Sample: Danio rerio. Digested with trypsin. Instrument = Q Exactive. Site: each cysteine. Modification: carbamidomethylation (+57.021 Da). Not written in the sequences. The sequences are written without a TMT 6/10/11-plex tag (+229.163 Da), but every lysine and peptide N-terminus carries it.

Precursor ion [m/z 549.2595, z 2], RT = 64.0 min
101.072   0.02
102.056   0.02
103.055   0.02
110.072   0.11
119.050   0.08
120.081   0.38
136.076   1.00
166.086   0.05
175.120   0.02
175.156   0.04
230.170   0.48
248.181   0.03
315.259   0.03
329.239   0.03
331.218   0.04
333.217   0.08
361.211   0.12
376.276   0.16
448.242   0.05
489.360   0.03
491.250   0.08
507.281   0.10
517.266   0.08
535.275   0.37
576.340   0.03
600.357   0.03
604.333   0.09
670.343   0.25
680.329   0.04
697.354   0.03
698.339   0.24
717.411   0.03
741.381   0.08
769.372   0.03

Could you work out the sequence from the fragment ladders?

Precursor m/z 549.2595, charge 2+, neutral mass 1096.504 Da.

b ladder from the N-terminus, baseline proton = 1.007:
b1 361.211: +360.204 = M with the terminal +229.16
b2 448.242: +87.031 = S
b3 535.275: +87.033 = S
b4 698.339: +163.064 = Y
b5 769.372: +71.033 = A
How far from the last b ion to MH+ minus water? 310.13 = a gap (could be F + Y, in either order)

Sequence with mass gaps: MSSYA[gap 310.13].

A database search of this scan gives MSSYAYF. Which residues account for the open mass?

YF accounts for the 310.13 gap (calc. 310.132).
The whole peptide comes to 1096.510 Da, against 1096.504 measured.

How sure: secure, 98%
Assignments:
immonium F	120.081
immonium Y	136.076
y1	166.086
cleaved tag	230.170
a1	333.217
b1	361.211
b2	448.242
a3	507.281
b3-H2O	517.266
b3	535.275
a4	670.343
b4-H2O	680.329
b4	698.339
a5	741.381
b5	769.372